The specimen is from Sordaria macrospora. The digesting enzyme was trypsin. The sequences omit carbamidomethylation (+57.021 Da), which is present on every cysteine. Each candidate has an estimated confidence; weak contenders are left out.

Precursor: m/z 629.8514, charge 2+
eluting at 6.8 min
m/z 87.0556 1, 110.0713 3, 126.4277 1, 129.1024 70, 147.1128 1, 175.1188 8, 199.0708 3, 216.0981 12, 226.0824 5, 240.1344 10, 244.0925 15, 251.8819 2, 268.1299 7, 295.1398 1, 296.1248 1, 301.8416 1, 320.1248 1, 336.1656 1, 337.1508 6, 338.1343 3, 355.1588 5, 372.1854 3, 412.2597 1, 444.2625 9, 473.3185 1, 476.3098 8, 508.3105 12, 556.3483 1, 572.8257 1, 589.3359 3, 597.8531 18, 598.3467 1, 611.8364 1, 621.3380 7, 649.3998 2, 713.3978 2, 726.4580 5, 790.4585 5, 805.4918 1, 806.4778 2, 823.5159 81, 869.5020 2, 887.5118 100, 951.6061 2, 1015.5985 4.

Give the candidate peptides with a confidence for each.
1) NEKPGLM(ox)GLKR [0.99]

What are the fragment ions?
887.5118 -> y8 | 823.5159 -> y8-CH4SO | 597.8531 -> prec-CH4SO^2+ | 244.0925 -> b2 | 508.3105 -> y9^2+ | 216.0981 -> a2 | 444.2625 -> y8^2+ | 476.3098 -> y9-CH4SO^2+ | 175.1188 -> y1 | 621.3380 -> prec-NH3^2+ | 226.0824 -> b2-H2O | 726.4580 -> y7-CH4SO | 355.1588 -> b3-NH3 | 790.4585 -> y7 | 1015.5985 -> y9 | 372.1854 -> b3 | 951.6061 -> y9-CH4SO | 87.0556 -> a1 | 473.3185 -> y4 | 572.8257 -> y10^2+ | 412.2597 -> y8-CH4SO^2+

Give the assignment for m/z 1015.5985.
m/z 1015.5985: y9, the last 9 residues (KPGLMGLKR), charge 1+.

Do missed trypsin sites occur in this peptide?
Count: 1. Location: after K10.

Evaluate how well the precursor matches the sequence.
Taking 629.8504 as the calculated m/z, the error equals +1.5 ppm.

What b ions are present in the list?
b2 and b3.